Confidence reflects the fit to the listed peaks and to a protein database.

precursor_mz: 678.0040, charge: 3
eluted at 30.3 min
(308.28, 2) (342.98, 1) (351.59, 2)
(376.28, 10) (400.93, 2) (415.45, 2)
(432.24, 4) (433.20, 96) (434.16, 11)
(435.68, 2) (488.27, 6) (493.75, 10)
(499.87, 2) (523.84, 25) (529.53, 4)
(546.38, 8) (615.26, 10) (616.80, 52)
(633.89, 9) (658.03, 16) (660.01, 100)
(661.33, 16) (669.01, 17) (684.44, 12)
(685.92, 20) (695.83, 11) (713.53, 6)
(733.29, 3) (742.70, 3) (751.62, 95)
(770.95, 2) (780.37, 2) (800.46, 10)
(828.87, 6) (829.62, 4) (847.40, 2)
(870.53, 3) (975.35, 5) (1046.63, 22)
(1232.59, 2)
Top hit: [+229.1629]-C[+57.0215]TELNQAWSS[+79.9663]LGK[+229.1629]
Match confidence: 0.95
Other contenders: n/a
Mods: a TMT 6/10/11-plex tag on the N-terminus, carbamidomethylation on C1, phosphorylation on S10 and a TMT 6/10/11-plex tag on K13
Elemental formula: C79[13C]8H141N20[15N]2O29PS
Theoretical neutral mass: 2030.9902 Da
Error: -0.0 ppm
Bond coverage: 9 of 12
Source protein: Spectrin alpha chain, non-erythrocytic 1 (SPTAN1, Q13813)
Observed mass: 2030.990 Da
Order taken from the database: C1-L4
Fragment annotation:
308.28 → y4-H3PO4^2+
351.59 → y5-H3PO4^2+
376.28 → y1
400.93 → y5^2+
433.20 → y2
434.16 → y2 iso1
488.27 → b6^2+
493.75 → y6^2+
523.84 → b7^2+
546.38 → y3
615.26 → y4-H3PO4
616.80 → b8^2+
658.03 → y10-H3PO4^2+
660.01 → b9^2+
713.53 → y4
733.29 → b4
751.62 → b11-H3PO4^2+
800.46 → y5
828.87 → b12^2+
847.40 → b5
975.35 → b6
1046.63 → b7
1232.59 → b8

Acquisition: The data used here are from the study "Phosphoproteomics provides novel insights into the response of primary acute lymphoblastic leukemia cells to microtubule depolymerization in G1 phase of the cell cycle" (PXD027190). The sample analysed here came from Homo sapiens. The sample: strain: ALL-5 primary acute lymphoblastic leukemia cells; material: cells (G1 phase, elutriated); health: acute lymphoblastic leukemia; medium: Iscove's Modified Dulbecco's Medium with supplements; extract: phosphopeptide enriched (TiO2 and Fe-NTA). Enzyme used for proteolysis: trypsin. Instrument of acquisition: Orbitrap Fusion Lumos. Fragments were measured at unit resolution, so match them within 0.5 m/z.